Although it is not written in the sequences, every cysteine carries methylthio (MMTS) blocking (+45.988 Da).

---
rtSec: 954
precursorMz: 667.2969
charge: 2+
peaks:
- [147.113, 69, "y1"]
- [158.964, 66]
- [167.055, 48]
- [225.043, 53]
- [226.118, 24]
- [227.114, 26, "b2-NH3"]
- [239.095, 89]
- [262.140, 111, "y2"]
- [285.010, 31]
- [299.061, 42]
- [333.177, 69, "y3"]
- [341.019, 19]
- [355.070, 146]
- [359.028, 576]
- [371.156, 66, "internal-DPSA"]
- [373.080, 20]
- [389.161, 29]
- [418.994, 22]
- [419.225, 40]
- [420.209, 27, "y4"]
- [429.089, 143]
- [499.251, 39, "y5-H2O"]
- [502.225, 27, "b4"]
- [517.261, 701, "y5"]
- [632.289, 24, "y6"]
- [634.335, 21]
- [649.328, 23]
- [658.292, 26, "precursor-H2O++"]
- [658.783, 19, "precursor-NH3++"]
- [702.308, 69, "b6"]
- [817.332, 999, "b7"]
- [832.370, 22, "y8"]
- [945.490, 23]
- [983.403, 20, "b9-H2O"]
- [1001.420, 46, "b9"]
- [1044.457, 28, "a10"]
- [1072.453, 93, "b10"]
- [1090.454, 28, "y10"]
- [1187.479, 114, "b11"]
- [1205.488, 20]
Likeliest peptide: SREEAEDPSADK [0.99]
PTMs: none
Calculated mass: 1332.5794 Da
Explained intensity: 65%
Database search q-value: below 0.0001
Protein: Bromodomain PHD finger transcription factor (Bptf, A2A654)
Taxon: Mus musculus
Precursor neutral mass: 1332.579 Da

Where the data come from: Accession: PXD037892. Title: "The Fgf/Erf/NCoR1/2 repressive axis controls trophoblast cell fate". The material is from Mus musculus. Recorded for this sample: strain: TSGFP trophoblast stem cell line; material: trophoblast stem cells; genotype: Tbl1x-3xFlag overexpression; treatment: PD0325901; dose: 3 µM; extract: anti-FLAG co-immunoprecipitation of nuclear extract, on-bead digest; method: Orbitrap Fusion Lumos. Protease: trypsin. The data were collected using HCD fragmentation.